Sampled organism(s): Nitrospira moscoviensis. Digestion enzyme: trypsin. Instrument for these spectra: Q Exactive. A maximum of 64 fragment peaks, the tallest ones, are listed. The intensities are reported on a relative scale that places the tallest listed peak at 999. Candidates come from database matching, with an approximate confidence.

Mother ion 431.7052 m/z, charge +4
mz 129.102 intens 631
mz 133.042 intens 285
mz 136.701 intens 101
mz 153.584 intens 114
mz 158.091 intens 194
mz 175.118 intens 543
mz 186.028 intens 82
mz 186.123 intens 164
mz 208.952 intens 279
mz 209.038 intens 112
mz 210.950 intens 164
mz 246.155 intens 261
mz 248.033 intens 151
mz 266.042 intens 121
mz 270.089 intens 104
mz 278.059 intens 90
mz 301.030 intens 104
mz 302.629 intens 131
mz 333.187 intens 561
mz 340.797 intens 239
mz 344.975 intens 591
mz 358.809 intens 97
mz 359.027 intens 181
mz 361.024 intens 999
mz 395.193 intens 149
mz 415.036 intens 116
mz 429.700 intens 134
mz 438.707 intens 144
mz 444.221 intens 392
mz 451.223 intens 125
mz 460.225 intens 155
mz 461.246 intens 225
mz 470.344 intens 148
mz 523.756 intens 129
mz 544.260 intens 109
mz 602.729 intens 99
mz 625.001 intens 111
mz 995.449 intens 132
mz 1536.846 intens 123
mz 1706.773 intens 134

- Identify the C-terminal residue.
  Arginine (R)

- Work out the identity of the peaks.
  133.042 (C(cam) immonium) | 158.091 (y1-NH3) | 175.118 (y1) | 186.123 (b2) | 246.155 (y2) | 302.629 (y5-NH3++) | 333.187 (y3) | 395.193 (b7++) | 429.700 (b8-H2O++) | 438.707 (b8++) | 444.221 (y4-NH3) | 461.246 (y4) | 523.756 (b10++)

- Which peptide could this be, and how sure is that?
  GKNSHQHSAVGC[+57.0215]QSAR
Conf.: 0.99

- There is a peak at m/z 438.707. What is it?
  The ion observed at m/z 438.707 is b8++. It represents the first 8 residues (GKNSHQHS), charge 2+.